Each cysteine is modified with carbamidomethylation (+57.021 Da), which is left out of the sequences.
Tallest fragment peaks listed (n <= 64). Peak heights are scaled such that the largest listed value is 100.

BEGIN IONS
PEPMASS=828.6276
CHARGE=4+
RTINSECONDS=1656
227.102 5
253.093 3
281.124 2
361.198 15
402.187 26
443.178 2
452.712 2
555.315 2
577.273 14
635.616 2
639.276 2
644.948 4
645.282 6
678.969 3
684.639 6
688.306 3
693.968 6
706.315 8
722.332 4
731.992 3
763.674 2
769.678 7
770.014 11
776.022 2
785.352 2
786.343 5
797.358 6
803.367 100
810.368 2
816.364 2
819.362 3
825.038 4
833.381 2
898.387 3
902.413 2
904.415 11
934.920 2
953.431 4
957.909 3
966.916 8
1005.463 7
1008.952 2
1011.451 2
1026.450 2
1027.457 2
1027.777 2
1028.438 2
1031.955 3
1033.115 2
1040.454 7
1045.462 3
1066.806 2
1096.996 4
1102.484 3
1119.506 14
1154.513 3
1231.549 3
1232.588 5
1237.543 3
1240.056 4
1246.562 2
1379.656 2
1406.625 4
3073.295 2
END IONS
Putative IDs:
- LTDNM[+15.9949]NKPDFVDHHDHFINTTPESEWR 0.99
Chemical formula: C144H207N41O48S
Calculated mass: 3310.4738 Da
Residues the ladder does not order: D3-K7, P8-D9, F10-D12, H13-D15, S24-E25, W26-R27
What each peak is:
361.198: y2+ +WR
577.273: y4+ +SE
706.315: y5+ +E
803.367: y6+ +P
402.187: y6++
904.415: y7+ +T
452.712: y7++
1005.463: y8+ +T
1119.506: y9+ +N
1232.588: y10+ +I
1379.656: y11+ +F
953.431: y15++
1240.056: y20++
1033.115: y25+++
1066.806: y26+++ +T
833.381: b7+
1045.462: b9+ +PD
1406.625: b12+ +FVD
898.387: b15++ +HHD
966.916: b16++ +H
644.948: b16+++
1040.454: b17++ +F
693.968: b17+++
1096.996: b18++ +I
769.678: b19+++ +N
688.306: y5-H2O+
785.352: y6-H2O+
786.343: y6-NH3+
1102.484: y9-NH3+
1231.549: y20-NH3++
1027.457: b9-H2O+
1028.438: b9-NH3+
957.909: b16-H2O++
227.102: internal PE
253.093: internal DH
443.178: internal PESE
645.282: b16+++ 13C
770.014: b19+++ 13C

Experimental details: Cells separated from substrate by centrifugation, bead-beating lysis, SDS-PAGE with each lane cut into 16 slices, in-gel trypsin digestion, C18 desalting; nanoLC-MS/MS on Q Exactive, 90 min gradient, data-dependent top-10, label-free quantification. Experimental condition: organism: SEM1b microbial consortium (Ruminiclostridium thermocellum, Coprothermobacter proteolyticus, Methanothermobacter thermautotrophicus and others); material: cells from culture; medium: spruce cellulose medium; time: 23 h. Proteins were cut into peptides with trypsin. Instrument and fragmentation method: Q Exactive, HCD.